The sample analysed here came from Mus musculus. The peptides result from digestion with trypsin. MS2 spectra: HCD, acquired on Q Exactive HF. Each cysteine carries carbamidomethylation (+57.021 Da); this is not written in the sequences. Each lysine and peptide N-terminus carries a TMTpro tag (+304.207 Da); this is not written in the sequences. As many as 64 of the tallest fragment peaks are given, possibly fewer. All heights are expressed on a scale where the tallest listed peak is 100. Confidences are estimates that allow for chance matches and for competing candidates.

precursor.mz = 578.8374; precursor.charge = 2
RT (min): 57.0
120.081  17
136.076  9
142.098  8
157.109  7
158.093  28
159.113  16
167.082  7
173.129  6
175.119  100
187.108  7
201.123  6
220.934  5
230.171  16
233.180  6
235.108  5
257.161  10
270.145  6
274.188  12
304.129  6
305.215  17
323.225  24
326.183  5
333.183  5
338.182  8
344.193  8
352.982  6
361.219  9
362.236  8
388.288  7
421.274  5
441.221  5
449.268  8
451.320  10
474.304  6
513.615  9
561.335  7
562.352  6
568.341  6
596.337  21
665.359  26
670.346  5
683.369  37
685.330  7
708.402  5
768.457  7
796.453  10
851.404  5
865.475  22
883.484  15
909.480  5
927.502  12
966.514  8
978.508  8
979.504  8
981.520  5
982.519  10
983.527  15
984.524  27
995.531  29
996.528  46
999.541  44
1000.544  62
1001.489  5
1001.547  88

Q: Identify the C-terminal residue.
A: R, arginine.

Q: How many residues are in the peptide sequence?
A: 8 amino acid residues.

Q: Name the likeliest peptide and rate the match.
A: GSFSLSVR
Posterior probability: 0.99

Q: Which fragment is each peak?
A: immonium F (120.081), y(1)-H2O (157.109), y(1)-NH3 (158.093), y(1) (175.119), y(2)-NH3 (257.161), y(2) (274.188), tag ion (305.215), y(3)-NH3 (344.193), y(3) (361.219), b(1) (362.236), a(2) (421.274), b(2) (449.268), y(4) (474.304), y(5) (561.335), a(3) (568.341), b(3) (596.337), b(4)-H2O (665.359), b(4) (683.369), y(6) (708.402), a(5) (768.457), b(5) (796.453), b(6)-H2O (865.475), b(6) (883.484)